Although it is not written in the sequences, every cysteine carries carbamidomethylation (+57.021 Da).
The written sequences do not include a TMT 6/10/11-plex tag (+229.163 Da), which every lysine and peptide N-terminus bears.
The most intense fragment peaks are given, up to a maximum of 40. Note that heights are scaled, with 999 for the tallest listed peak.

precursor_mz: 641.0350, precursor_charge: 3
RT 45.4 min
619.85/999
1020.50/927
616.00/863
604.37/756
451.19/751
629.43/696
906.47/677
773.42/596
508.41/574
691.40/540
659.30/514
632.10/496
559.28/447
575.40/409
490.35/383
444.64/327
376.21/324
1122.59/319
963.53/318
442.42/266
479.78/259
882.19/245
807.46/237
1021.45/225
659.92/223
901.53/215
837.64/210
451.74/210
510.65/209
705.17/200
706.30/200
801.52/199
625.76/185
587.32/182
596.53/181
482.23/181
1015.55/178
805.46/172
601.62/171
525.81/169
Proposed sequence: FTEVTVGGPLSNNK
Conf.: 99%
Alternatives: none
Formula: C80[13C]8H143N19[15N]2O26
Precursor error: +5.7 ppm
Bonds covered: 9 of 13
Protein: Pyruvate kinase II (pykA, P21599)
Protein positions: 147-160
Protein's organism: Escherichia coli
Neutral mass: 1920.083 Da
Termini: one end was not made by the enzyme
Residues the ladder does not order: F1-T5
Peak annotations:
* 376.21 = y1
* 490.35 = y2
* 604.37 = y3
* 691.40 = y4
* 901.53 = y6
* 451.74 = y6²⁺
* 479.78 = y7²⁺
* 1015.55 = y8
* 508.41 = y8²⁺
* 807.46 = b5
* 906.47 = b6
* 963.53 = b7
* 482.23 = b7²⁺
* 1020.50 = b8
* 510.65 = b8²⁺
* 559.28 = b9²⁺
* 616.00 = b10²⁺
* 659.30 = b11²⁺
* 587.32 = y3-NH3
* 773.42 = b13²⁺ or y13²⁺
* 1021.45 = b8 iso1

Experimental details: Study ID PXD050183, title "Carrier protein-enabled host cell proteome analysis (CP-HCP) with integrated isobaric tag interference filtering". In terms of species, the sample is from Escherichia coli. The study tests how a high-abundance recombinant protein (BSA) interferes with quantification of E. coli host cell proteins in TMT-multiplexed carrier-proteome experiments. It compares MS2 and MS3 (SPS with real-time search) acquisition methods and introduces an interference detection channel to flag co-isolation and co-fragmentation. Digestion was done with trypsin. The mass spectrometer used was Orbitrap Fusion, with CID as the fragmentation method. Low-resolution MS/MS; allow 0.5 m/z on fragment masses.